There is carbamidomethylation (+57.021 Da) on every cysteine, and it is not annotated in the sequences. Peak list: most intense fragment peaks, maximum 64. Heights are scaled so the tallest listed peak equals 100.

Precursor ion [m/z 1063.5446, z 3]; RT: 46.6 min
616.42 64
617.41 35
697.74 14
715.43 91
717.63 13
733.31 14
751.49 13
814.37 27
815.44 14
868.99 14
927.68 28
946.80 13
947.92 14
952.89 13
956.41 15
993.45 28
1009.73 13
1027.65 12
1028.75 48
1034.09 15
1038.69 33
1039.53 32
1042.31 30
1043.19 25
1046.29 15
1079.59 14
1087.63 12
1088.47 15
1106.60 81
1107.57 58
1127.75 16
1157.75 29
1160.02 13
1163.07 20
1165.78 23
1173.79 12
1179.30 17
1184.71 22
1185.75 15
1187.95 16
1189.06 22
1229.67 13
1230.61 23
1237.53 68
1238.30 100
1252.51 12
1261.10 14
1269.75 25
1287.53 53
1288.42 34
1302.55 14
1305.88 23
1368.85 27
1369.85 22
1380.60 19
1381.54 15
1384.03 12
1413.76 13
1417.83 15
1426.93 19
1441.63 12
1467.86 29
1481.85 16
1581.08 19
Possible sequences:
* EEDDVYLEIPVTFAQAALGAELVVPTVDGK, 0.90
PTMs: none
Formula: C144H226N32O49
Share of listed intensity explained: 45%
Residues whose order the peaks leave open: E1-Y6, P10-A16, A20-E21, L22-V23, P25-K30
Fragment annotation:
y6 616.42
y7 715.43
b6-H2O 733.31
b6 751.49
y9 927.68
b17 2+ 946.80
b8 993.45
y10-H2O 1038.69
y21 2+ 1042.31
b9 1106.60
b9 isotope 1107.57
y11 1127.75
y23 2+ 1163.07
b22-H2O 2+ 1179.30
y12 1184.71
y12 isotope 1185.75
b23 2+ 1237.53
b24 2+ 1287.53
y14 1368.85
y14 isotope 1369.85
b27-H2O 2+ 1426.93

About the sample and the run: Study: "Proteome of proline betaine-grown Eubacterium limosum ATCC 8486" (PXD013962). Biological source: Eubacterium limosum. The sample: strain: ATCC 8486; material: cells; medium: defined medium with 50 mM proline betaine; treatment: growth substrate proline betaine. Peptides were generated by digestion with trypsin. The spectra were recorded on Orbitrap Fusion. Fragments were measured at unit resolution, so match them within 0.5 m/z.